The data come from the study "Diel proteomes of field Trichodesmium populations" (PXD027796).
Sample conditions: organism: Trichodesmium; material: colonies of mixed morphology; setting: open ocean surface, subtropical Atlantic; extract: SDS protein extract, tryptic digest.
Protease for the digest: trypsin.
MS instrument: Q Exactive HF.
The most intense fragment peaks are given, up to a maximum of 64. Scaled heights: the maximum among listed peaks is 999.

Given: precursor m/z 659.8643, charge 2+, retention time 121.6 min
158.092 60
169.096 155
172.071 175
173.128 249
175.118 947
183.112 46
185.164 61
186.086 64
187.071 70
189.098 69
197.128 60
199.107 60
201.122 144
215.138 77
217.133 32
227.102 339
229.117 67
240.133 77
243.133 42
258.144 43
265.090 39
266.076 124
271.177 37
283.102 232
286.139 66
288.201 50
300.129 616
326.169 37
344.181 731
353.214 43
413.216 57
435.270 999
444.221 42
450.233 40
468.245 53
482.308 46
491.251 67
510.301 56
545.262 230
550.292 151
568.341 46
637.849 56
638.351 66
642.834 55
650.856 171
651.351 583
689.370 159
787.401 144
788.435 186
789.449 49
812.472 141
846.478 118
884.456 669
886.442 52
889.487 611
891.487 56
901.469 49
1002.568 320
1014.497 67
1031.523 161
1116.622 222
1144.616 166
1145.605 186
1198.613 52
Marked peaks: 175.118: y(1), 288.201: y(2), 435.270: y(3), 550.292: y(4), 510.301: y(8)(2+), 172.071: b(2), 300.129: b(3), 413.216: b(4), 884.456: b(8), 1031.523: b(9), 1144.616: b(10), 158.092: y(1)-NH3, 271.177: y(2)-NH3, 689.370: y(5)-NH3, 788.435: y(6)-NH3, 889.487: y(7)-NH3, 1002.568: y(8)-NH3, 283.102: b(3)-NH3, 1014.497: b(9)-NH3, 650.856: parent-H2O(2+), 651.351: parent-NH3(2+), 173.128: TV-CO internal, 183.112: TV-H2O internal, 186.086: GQ internal, 197.128: IT-H2O internal, 201.122: TV internal, 215.138: IT internal
Candidate sequences:
1. NGQITVRDFIR	likely
2. NGQLTVRDFIR	unlikely